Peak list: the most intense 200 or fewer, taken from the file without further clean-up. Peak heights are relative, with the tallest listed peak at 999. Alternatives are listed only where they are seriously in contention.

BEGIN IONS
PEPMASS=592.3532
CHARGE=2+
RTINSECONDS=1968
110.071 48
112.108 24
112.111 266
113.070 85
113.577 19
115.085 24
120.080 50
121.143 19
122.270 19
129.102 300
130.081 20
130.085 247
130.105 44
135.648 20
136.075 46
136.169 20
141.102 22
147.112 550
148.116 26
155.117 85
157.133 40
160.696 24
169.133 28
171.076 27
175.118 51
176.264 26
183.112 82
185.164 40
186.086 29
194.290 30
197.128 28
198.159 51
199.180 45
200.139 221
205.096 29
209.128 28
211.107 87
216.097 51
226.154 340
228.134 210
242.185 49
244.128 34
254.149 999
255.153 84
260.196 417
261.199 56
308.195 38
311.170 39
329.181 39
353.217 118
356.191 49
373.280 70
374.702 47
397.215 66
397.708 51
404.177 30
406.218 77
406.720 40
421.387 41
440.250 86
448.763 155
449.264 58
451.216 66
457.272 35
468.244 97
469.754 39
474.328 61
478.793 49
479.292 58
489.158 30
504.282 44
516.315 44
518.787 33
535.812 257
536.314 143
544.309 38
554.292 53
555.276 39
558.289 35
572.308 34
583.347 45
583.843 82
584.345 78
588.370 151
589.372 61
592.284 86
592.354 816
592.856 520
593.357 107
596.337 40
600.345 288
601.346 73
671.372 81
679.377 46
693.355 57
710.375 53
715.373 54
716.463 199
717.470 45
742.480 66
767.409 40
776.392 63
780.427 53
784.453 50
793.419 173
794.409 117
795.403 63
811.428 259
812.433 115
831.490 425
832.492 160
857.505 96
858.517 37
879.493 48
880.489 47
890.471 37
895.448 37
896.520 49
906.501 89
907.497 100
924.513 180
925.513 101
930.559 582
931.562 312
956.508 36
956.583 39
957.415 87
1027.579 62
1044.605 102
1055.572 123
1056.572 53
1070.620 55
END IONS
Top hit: unassigned

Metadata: Source organism: Flavobacterium johnsoniae UW101. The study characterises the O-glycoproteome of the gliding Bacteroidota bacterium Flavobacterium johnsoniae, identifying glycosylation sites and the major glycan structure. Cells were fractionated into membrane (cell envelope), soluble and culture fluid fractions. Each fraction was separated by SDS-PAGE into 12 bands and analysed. Sample conditions: strain: UW101; extract: SDS-PAGE gel bands, trypsin digest. Protease used: trypsin. The mass spectrometer was Orbitrap Fusion Lumos.